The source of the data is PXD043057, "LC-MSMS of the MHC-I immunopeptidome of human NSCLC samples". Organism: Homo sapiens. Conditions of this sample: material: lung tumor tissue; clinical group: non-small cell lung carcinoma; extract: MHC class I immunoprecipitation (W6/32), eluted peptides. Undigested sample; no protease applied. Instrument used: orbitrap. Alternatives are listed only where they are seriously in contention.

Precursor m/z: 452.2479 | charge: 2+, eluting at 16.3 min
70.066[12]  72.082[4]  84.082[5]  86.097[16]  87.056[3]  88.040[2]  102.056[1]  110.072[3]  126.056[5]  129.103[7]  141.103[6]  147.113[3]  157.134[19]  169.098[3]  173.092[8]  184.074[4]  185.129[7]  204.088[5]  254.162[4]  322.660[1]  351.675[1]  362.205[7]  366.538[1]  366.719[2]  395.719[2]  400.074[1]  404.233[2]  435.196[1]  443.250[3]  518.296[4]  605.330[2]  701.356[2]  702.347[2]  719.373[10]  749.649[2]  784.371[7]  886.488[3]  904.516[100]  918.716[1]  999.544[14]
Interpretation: ALNSGVSQK (prob. 99%)
Theoretical neutral mass: 902.4821 Da
Mass error: -1.0 ppm
Backbone bonds with an ion: 5 of 8
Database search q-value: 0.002
Source protein: DNA topoisomerase 2-alpha (TOP2A, P11388)
Interpreted peaks: 147.113 y1, 362.205 y3, 518.296 y5, 605.330 y6, 719.373 y7, 185.129 b2, 129.103 y1-H2O, 701.356 y7-H2O, 702.347 y7-NH3, 351.675 y7-NH3++, 157.134 a2, 443.250 parent-H2O++, 72.082 imm V, 84.082 imm K-NH3, 86.097 imm L/I, 87.056 imm N